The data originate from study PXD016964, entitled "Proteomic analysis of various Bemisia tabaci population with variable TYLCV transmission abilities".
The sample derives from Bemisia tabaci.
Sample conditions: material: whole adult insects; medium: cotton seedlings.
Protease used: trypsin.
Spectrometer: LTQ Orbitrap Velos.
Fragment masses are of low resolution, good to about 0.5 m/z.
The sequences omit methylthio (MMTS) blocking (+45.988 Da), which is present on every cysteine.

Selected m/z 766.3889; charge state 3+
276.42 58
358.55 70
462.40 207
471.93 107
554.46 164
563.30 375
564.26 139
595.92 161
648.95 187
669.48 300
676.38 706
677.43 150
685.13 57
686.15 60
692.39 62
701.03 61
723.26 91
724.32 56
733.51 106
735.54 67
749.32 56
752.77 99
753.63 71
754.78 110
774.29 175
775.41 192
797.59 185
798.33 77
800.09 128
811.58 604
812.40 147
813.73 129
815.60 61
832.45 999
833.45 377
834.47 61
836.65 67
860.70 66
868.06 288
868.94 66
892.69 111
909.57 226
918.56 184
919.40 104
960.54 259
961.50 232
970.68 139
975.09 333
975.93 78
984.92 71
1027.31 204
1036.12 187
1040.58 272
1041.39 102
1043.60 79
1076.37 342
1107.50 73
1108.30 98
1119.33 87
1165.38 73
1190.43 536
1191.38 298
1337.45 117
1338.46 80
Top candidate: LLMGPDFTEDAFQGVLTMLAK
Confidence in the match: 99%
Molecular formula: C104H165N23O31S2; Monoisotopic mass: 2296.1483 Da; Share of listed intensity explained: 70%; Bond coverage: 13 of 20; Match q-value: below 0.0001; Observed mass: 2296.145 Da; Stretches of unproven order: G4-F7, T8-D10, M18-L19
Assigned peaks: 554.46 is y10++ | 563.30 is y5 | 564.26 is y5 13C | 595.92 is b11++ | 669.48 is b12++ | 676.38 is y6 | 677.43 is y6 13C | 733.51 is b13++ | 752.77 is b14-H2O++ | 774.29 is b7 | 775.41 is y7 | 811.58 is b15++ | 832.45 is y8 | 833.45 is y8 13C | 868.06 is b16++ | 909.57 is b17-H2O++ | 918.56 is b17++ | 960.54 is y9 | 970.68 is y18++ | 975.09 is b18-H2O++ | 1036.12 is y19++ | 1040.58 is b19++ | 1076.37 is b20++ | 1107.50 is y10 | 1119.33 is b10 | 1190.43 is b11 | 1191.38 is b11 13C | 1337.45 is b12 | 1338.46 is b12 13C